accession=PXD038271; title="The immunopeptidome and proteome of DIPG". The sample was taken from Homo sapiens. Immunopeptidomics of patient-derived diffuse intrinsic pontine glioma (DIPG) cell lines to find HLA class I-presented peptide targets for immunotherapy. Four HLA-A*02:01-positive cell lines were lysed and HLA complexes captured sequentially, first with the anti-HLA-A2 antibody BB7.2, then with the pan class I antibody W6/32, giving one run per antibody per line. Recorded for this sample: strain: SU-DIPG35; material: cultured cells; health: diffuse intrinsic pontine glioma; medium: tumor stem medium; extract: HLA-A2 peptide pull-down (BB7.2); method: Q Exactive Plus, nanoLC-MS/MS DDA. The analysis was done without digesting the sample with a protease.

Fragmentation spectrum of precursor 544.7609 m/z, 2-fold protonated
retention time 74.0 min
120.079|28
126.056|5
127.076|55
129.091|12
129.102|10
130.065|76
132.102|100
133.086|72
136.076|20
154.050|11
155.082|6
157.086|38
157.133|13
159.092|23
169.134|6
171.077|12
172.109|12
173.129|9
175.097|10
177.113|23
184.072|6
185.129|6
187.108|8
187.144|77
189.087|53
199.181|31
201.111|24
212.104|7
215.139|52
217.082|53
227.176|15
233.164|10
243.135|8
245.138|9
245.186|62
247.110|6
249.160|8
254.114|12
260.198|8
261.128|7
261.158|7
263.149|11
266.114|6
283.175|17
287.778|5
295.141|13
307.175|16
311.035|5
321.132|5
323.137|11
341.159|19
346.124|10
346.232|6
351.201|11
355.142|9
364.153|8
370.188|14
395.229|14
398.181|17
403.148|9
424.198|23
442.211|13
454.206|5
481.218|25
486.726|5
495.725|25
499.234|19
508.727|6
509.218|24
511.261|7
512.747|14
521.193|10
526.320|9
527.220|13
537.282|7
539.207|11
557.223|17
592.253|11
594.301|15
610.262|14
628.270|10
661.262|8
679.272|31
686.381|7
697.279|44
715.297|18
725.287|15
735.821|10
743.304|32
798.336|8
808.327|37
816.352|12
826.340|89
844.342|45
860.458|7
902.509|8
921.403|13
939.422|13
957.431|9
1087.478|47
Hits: {"SEEGPGWTIL": "99%"}
Modified residues: none; Chemical formula: C49H73N11O17; Calculated monoisotopic mass: 1087.5186 Da; Precursor error: -10.4 ppm; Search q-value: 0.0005; From protein: RRP15-like protein (RRP15, Q9Y3B9); Position in protein: 240-249; Observed mass: 1087.507 Da; Residues the ladder does not order: S1-E2, P5-G6
Annotated peaks: y1 = 132.102; immonium W = 159.092; a2 = 189.087; int(GPG) = 212.104; b2 = 217.082; y2-H2O = 227.176; y2 = 245.186; int(PGW) = 341.159; b3 = 346.124; y3 = 346.232; int(GPGW) = 398.181; b4 = 403.148; int(PGWT) = 442.211; b6-H2O = 539.207; b6 = 557.223; y6 = 686.381; b7-H2O = 725.287; b7 = 743.304; a8 = 816.352; b8-H2O = 826.340; b8 = 844.342; b9-H2O = 939.422; b9 = 957.431